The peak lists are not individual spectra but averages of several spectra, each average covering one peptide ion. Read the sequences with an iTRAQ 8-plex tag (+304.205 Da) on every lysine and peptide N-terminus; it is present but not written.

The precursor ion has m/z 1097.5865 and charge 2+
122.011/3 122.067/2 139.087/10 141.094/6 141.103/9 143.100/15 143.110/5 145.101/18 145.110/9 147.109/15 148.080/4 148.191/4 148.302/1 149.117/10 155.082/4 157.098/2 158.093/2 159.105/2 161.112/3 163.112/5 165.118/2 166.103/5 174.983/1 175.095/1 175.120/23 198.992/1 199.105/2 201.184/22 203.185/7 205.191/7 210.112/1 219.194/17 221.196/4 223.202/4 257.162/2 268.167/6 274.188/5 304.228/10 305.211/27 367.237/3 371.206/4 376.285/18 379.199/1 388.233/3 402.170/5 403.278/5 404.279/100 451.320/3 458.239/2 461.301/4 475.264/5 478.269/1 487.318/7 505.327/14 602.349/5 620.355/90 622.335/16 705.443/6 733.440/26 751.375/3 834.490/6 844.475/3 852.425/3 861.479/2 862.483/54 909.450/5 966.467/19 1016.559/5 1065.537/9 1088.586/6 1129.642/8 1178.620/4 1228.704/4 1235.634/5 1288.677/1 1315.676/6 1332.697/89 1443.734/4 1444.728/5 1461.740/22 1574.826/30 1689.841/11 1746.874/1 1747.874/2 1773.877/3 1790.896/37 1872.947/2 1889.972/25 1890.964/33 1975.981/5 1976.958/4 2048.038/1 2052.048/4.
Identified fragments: int. PG 155.082 | int. VG 157.098 | y1-17 158.093 | y1 175.120 | y2-17 257.162 | int. PGL 268.167 | y2 274.188 | tag ion 305.211 | int. PGLV 367.237 | y3-17 371.206 | a1 376.285 | y3 388.233 | b1 404.279 | y4-17 458.239 | y4 475.264 | b2-18 487.318 | b2 505.327 | b3-18 602.349 | b3 620.355 | y5 622.335 | a4 705.443 | b4 733.440 | y6 751.375 | a5 834.490 | b5-18 844.475 | y7 852.425 | b5 862.483 | y8 909.450 | y9 966.467 | b7 1016.559 | y10 1065.537 | precursor-18^2 1088.586 | b8 1129.642 | y11 1178.620 | b9 1228.704 | y12 1235.634 | y13-17 1315.676 | y13 1332.697 | y14-18 1443.734 | y14-18 M+1 1444.728 | y14 1461.740 | y15 1574.826 | y16 1689.841 | y17-17 1773.877 | y17 1790.896
Matches:
  VTDIEPGLVGGTEFSNVR | 99%
PTMs: only the fixed ones | Share of listed intensity explained: 70% | Backbone bonds with an ion: 17 of 17 | Protein match: NADP-dependent 3-hydroxy acid dehydrogenase YdfG (ydfG, P39831) | Location: 172-189 | Taxon: Escherichia coli | Order not shown by the fragments: none

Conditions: Sample: Escherichia coli. Peptides were fragmented with HCD.